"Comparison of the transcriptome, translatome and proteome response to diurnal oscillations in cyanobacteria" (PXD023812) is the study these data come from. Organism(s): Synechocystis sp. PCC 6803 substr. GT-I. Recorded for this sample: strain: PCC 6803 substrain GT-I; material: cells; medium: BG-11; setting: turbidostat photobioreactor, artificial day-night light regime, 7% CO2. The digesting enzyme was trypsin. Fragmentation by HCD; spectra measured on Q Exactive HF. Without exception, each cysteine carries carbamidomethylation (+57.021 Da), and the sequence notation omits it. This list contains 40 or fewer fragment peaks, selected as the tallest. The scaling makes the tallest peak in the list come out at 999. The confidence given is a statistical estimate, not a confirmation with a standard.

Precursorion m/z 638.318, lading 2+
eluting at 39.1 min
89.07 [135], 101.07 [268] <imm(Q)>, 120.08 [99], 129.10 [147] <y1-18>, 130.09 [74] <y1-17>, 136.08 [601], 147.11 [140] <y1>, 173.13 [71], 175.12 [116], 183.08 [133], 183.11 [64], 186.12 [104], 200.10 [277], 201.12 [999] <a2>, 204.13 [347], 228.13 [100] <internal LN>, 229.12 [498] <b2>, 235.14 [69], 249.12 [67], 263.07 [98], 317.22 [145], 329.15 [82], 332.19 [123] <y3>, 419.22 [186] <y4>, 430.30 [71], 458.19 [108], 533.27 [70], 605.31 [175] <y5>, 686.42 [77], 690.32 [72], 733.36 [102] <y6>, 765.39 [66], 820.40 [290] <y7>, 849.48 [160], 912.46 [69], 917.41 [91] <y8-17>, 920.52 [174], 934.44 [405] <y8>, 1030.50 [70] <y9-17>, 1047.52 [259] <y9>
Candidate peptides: {"DILNSQWSGQK": "secure, 98%"}
PTMs: none
Formula: C55H86N16O19
Monoisotopic mass: 1274.6255 Da
Measured neutral mass: 1274.621 Da
Order taken from the database: D1-I2, G9-Q10